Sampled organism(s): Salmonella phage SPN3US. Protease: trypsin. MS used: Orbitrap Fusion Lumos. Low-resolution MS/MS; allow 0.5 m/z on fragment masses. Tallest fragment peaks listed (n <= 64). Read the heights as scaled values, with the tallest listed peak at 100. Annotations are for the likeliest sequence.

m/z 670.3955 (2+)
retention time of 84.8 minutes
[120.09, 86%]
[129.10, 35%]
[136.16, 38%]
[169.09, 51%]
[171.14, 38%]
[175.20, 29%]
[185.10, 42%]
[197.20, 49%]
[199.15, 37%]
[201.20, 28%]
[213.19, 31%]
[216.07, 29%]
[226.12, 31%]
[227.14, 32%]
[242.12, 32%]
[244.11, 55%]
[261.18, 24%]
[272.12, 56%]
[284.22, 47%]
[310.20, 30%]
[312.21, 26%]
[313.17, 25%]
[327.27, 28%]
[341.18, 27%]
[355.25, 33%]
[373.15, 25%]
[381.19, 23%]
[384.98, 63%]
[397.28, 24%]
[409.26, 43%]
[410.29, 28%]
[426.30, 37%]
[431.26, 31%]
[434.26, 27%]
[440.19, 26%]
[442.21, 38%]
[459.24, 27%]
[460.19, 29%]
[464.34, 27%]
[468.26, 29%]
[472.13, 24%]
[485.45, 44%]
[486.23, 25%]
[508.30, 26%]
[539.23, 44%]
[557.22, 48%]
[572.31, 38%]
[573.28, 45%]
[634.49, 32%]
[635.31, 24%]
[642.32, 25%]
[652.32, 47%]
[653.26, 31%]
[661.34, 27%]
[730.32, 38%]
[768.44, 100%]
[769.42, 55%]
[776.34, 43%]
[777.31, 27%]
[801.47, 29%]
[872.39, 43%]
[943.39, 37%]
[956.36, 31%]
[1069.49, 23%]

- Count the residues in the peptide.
  It contains 13 residues.

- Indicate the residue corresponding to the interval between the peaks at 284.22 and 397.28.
  The distance between the peaks is 113.06, which fits the residue mass of leucine or isoleucine (L/I), 113.08.

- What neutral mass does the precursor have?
  Taking the proton mass 1.00728 off the m/z and then multiplying by 2 gives 1338.776 Da.

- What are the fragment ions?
  b2 = 171.14; y1 = 175.20; b3 = 284.22; b4 = 397.28; y4 = 431.26; a5 = 440.19; b5 = 468.26; y9++ = 472.13; b6 = 539.23; precursor-H2O++ = 661.34; y6 = 730.32; y7 = 801.47; y8 = 872.39; y9 = 943.39

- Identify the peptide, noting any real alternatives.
  AVILAAAWLGQAR - firm